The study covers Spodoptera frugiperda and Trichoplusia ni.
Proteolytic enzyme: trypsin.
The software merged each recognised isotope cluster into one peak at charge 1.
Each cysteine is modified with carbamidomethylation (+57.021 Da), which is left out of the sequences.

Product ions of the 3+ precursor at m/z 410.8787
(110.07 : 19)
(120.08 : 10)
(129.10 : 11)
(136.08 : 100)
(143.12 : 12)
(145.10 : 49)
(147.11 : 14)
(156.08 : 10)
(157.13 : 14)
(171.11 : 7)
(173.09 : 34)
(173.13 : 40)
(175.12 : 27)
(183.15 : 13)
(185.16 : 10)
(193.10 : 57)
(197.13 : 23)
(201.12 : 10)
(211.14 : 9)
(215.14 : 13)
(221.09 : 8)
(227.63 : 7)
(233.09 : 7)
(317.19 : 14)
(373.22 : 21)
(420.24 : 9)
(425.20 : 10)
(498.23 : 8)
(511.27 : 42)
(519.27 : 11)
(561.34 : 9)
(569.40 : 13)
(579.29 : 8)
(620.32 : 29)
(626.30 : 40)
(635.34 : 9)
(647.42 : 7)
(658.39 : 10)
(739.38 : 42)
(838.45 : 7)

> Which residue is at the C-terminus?
R = arginine.

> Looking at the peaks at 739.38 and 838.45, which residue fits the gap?
Observed 99.07, residue mass 99.07, matched to valine (V).

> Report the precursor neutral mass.
Evaluating 3 × (m/z − 1.00728) gives 1229.614 Da.

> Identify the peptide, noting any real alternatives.
GYTAVLDGHAAR
Posterior probability: 99%

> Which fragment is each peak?
110.07 [immonium H], 136.08 [immonium Y], 143.12 [internal AV-CO], 145.10 [internal TA-CO], 171.11 [internal AV], 173.09 [internal TA], 175.12 [y1], 193.10 [a2], 221.09 [b2], 227.63 [y4 2+], 317.19 [y3], 511.27 [y5], 626.30 [y6], 739.38 [y7], 838.45 [y8]

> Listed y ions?
y1, y3, y4, y5, y6, y7 and y8.